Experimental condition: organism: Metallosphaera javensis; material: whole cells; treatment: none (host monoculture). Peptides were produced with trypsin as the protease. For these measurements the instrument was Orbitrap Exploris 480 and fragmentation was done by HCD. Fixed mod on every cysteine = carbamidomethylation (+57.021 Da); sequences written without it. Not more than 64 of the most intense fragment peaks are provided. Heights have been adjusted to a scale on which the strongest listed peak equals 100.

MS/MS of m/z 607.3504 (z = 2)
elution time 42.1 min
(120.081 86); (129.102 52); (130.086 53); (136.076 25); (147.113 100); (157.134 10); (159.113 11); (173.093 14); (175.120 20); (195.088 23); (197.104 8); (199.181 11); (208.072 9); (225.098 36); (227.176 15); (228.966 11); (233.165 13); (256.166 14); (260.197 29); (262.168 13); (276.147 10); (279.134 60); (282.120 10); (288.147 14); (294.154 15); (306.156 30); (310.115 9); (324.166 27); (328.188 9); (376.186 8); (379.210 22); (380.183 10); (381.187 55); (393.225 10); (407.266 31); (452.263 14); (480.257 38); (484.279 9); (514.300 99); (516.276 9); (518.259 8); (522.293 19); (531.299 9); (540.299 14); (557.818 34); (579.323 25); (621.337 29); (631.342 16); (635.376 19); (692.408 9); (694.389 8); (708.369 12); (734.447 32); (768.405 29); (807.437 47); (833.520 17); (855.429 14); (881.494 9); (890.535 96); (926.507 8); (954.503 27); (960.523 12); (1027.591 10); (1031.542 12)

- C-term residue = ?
  Lysine, K.

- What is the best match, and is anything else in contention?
  1) VSHGVVIDFIK, probability 0.99

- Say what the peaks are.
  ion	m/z
imm. F	120.081
y1-H2O	129.102
y1-NH3	130.086
y1	147.113
a2	159.113
internal HG	195.088
internal SH-CO	197.104
internal SH	225.098
internal GVV	256.166
y2	260.197
internal SHG	282.120
internal HGV	294.154
b3-H2O	306.156
b3	324.166
internal VID	328.188
internal IDF	376.186
b4	381.187
internal HGVV	393.225
y3	407.266
a5	452.263
b5	480.257
y9++	514.300
y4	522.293
y10++	557.818
b6	579.323
y5	635.376
b7	692.408
y6	734.447
b8	807.437
y7	833.520
y8	890.535
a9	926.507
b9	954.503
y9	1027.591

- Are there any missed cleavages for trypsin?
  There are none.

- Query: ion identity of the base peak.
  The identity of the m/z 147.113 peak is y1: the last residue (K), charge 1+.